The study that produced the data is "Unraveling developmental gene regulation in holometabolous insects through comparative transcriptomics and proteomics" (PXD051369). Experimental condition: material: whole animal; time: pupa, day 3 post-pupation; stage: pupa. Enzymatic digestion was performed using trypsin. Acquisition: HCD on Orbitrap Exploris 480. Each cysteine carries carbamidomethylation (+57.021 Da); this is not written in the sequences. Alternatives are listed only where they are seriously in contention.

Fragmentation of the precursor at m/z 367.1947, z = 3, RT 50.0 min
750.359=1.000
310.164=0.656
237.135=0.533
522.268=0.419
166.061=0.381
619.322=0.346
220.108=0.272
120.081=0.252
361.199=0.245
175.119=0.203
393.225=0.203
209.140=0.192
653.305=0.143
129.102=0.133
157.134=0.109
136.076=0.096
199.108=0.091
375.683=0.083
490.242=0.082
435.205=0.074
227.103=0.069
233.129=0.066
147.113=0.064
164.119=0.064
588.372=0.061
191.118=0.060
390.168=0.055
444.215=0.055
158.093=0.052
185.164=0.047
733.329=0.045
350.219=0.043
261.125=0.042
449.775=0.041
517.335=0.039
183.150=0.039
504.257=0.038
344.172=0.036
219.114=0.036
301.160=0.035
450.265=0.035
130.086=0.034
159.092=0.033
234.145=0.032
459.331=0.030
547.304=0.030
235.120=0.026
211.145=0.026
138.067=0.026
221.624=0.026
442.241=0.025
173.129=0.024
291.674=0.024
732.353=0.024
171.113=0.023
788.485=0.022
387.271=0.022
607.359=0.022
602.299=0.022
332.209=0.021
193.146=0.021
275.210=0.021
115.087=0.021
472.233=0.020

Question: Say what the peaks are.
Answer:
m/z 175.119: y1
m/z 361.199: y2
m/z 490.242: y3
m/z 653.305: y4
m/z 750.359: y5
m/z 375.683: y5^2+
m/z 444.215: y6^2+
m/z 350.219: b3
m/z 158.093: y1-NH3
m/z 344.172: y2-NH3
m/z 472.233: y3-H2O
m/z 732.353: y5-H2O
m/z 733.329: y5-NH3
m/z 435.205: y6-H2O^2+
m/z 332.209: b3-H2O
m/z 185.164: a2
m/z 390.168: int. PYE
m/z 136.076: Imm-Y
m/z 159.092: Imm-W

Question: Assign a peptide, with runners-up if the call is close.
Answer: IVHPYEWR (very high)

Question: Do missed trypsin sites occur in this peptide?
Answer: Zero missed sites.

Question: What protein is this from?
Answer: GOLD domain-containing protein (A0A8R2AEY6), residues 106 to 113.